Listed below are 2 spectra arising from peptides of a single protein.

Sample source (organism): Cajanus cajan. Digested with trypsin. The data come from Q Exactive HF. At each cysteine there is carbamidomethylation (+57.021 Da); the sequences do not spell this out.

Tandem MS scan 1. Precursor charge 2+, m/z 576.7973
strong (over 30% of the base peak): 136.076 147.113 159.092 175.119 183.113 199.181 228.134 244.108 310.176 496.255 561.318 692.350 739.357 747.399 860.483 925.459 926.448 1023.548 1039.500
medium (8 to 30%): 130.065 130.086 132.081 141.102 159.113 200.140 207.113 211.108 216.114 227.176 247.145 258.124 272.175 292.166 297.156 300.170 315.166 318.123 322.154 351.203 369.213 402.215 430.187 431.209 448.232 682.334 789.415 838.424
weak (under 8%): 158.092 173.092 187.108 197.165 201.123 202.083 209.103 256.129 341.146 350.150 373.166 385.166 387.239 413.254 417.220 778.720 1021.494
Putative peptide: INSVGWWYK [0.99]
Matched peaks: 147.113 y1, 310.176 y2, 496.255 y3, 682.334 y4, 739.357 y5, 838.424 y6, 925.459 y7, 1039.500 y8, 228.134 b2, 315.166 b3, 130.086 y1-NH3, 292.166 y2-H2O, 1021.494 y8-H2O, 211.108 b2-NH3, 297.156 b3-H2O, 200.140 a2, 159.113 int SV-CO, 187.108 int SV, 202.083 int NS, 216.114 int GW-CO, 244.108 int GW, 322.154 int WY-CO, 350.150 int WY, 373.166 int WW, 430.187 int GWW, 136.076 Imm-Y, 159.092 Imm-W

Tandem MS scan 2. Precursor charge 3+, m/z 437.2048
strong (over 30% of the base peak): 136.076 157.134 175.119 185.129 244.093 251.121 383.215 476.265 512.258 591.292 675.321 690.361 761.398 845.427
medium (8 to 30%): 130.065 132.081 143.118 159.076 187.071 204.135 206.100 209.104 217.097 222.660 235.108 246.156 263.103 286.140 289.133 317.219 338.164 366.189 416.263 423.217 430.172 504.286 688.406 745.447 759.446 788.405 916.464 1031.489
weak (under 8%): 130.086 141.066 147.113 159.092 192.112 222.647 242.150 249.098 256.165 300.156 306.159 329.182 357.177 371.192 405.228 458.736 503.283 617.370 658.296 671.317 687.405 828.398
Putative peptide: MFDAGLYEHAR [0.99]
Matched peaks: 175.119 y1, 246.156 y2, 383.215 y3, 192.112 y3²⁺, 512.258 y4, 675.321 y5, 338.164 y5²⁺, 788.405 y6, 845.427 y7, 423.217 y7²⁺, 916.464 y8, 458.736 y8²⁺, 306.159 y8³⁺, 1031.489 y9, 366.189 y3-NH3, 658.296 y5-NH3, 828.398 y7-NH3, 251.121 a2, 242.150 int AGL, 244.093 int DAG, 357.177 int DAGL, 430.172 int YEH, 136.076 Imm-Y
Further peaks fit a co-eluting peptide: LAAIGELGK, 2+, precursor 436.27. Ions: 147.113 y1, 185.129 b2, 204.135 y2, 256.165 b3, 317.219 y3, 503.283 y5, 687.405 y7

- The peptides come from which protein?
  Cell elongation protein diminuto (KK1_021996, A0A151TMT0).

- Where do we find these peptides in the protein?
  INSVGWWYK (163-171), MFDAGLYEHAR (370-380).

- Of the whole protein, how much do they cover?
  20 of 426 residues; coverage 5%.